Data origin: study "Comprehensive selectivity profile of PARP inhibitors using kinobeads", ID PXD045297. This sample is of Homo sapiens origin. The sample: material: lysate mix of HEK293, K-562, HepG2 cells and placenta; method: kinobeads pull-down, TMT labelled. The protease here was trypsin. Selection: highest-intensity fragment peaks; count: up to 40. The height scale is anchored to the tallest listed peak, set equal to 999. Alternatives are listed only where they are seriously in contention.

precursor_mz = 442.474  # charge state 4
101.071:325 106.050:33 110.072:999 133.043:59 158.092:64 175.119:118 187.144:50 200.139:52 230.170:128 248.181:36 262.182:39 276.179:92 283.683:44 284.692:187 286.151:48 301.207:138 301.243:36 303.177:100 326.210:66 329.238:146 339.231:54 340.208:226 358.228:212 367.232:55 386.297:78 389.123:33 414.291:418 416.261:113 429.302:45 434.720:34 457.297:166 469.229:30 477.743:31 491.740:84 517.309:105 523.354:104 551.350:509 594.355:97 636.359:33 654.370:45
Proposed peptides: {"(+229.16)-QVHC(+57.02)NNMHTLGAR": "very high"}
PTMs: a TMT 6/10/11-plex tag on the N-terminus and carbamidomethylation on C4 | Formula: C69[13C]4H120N25[15N]O21S2 | Theoretical neutral mass: 1765.8667 Da | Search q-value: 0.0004 | Protein: Epithelial discoidin domain-containing receptor 1 (DDR1, Q08345) | Protein positions: 284-296 | Observed mass: 1765.867 Da | Peptide ends: one end was not made by the enzyme
Assigned peaks:
110.072 → immonium H
101.071 → immonium Q
358.228 → b1
457.297 → b2
230.170 → whole tag
175.119 → y1
416.261 → y4
517.309 → y5
303.177 → y3
594.355 → b3
491.740 → b6^2+
158.092 → y1-17
133.043 → immonium C(cam)
286.151 → y3-17
429.302 → a2
654.370 → y6
434.720 → b5^2+
636.359 → y6-18
389.123 → internal C(+57.02)NN